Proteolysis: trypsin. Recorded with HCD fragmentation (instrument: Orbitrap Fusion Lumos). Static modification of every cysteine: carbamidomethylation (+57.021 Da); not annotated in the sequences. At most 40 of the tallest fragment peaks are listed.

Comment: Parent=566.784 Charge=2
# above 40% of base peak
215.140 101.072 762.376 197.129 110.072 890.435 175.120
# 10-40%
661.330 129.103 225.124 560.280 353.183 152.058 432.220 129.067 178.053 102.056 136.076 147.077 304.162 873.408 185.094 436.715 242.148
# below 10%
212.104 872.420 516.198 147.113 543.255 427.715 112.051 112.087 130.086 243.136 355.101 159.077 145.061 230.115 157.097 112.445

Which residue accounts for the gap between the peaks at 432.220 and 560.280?
Between the peaks lies a gap of 128.060, matching glutamine (Q), for which the residue mass is 128.059.

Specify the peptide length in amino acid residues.
Length: 9 residues.

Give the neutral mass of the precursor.
The value is 1131.553 Da, the product of (m/z − 1.00728) and 2.

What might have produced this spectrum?
1) EIQTTQQER (prob. 99%)

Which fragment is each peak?
imm. Q = 101.072 | a1 = 102.056 | imm. R-NH3 = 112.087 | y1 = 175.120 | int(QT-H2O) = 212.104 | a2 = 215.140 | b2-H2O = 225.124 | int(QT) = 230.115 | int(IQ) = 242.148 | b2 = 243.136 | y2 = 304.162 | b3-H2O = 353.183 | y3 = 432.220 | y7-H2O^2 = 436.715 | y4-NH3 = 543.255 | y4 = 560.280 | y5 = 661.330 | y6 = 762.376 | y7-H2O = 872.420 | y7-NH3 = 873.408 | y7 = 890.435

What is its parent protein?
Mitotic checkpoint serine/threonine-protein kinase BUB1 beta (BUB1B, O60566), residues 455 to 463.